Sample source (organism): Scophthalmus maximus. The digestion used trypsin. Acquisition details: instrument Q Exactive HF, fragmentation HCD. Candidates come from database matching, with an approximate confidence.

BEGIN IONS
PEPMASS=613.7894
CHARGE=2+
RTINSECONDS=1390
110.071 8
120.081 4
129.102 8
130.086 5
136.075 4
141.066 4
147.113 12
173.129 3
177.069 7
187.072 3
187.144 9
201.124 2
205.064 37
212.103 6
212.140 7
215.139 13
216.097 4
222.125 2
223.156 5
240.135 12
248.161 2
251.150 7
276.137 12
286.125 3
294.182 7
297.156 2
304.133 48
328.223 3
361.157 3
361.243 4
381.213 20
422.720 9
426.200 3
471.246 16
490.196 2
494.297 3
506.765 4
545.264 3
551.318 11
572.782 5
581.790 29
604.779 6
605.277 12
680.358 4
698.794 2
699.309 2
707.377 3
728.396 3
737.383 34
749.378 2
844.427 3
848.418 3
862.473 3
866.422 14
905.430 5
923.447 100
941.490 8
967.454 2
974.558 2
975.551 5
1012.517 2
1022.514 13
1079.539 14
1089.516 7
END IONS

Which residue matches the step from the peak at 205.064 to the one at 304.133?
Gap of 99.069 observed, consistent with residue mass 99.068 for valine (V).

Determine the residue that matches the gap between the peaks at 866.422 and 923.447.
The difference is 57.025, which corresponds to glycine (G), residue mass 57.021.

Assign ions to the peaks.
- y1+ +K, 147.113
- y2+ +F, 294.182
- y3+ +S, 381.213
- y4+ +I, 494.297
- y5+ +G, 551.318
- y6+ +E, 680.358
- y7+ +G, 737.383
- y8+ +E, 866.422
- y9+ +G, 923.447
- y10+ +V, 1022.514
- y11+ +G, 1079.539
- b2+ +M[Oxidation]G, 205.064
- b3+ +V, 304.133
- b4+ +G, 361.157
- b5+ +E, 490.196
- y1-H2O+, 129.102
- y1-NH3+, 130.086
- y8-H2O+, 848.418
- y9-H2O+, 905.430
- b2-CH4SO+, 141.066
- b3-CH4SO+, 240.135
- b3-H2O+, 286.125
- b4-CH4SO+, 297.156
- b5-CH4SO+, 426.200
- a2+, 177.069
- a3+, 276.137
- p-CH4SO++, 581.790
- p-H2O++, 604.779
- p-NH3++, 605.277
- internal IS-CO, 173.129
- internal GE, 187.072
- internal IS, 201.124
- imm. F, 120.081

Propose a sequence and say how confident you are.
1) M[Oxidation]GVGEGEGISFK	almost certain, 99%

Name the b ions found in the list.
b2, b3, b4 and b5.